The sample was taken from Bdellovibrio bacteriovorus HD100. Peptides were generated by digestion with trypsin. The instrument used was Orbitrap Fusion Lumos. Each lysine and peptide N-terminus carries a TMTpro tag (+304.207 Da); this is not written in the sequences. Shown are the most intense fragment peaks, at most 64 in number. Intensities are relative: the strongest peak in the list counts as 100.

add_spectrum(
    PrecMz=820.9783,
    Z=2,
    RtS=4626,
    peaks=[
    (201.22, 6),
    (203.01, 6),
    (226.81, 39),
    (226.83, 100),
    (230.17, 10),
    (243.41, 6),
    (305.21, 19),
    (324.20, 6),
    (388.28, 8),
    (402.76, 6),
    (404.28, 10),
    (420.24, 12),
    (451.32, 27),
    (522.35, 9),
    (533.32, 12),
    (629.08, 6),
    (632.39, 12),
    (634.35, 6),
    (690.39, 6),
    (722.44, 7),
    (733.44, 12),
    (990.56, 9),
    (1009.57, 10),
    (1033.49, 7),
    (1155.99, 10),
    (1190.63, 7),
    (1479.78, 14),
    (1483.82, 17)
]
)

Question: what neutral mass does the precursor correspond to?
It comes to 1639.942 Da, via (m/z − 1.00728) × 2.

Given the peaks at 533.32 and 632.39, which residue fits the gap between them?
For a gap of 99.07, the match is valine (V), with residue mass 99.07.

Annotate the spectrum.
mz,ion
451.32,y1 +K
522.35,y2 +A
722.44,y4 +AE
1009.57,y6 +TW
420.24,b1 +D
533.32,b2 +L
632.39,b3 +V
733.44,b4 +T
990.56,b6 +WA
1190.63,b8 +EA
305.21,intact tag

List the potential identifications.
DLVTWAEAK (confidence 0.99)

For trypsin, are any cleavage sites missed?
None.

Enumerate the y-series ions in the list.
y1, y2, y4 and y6.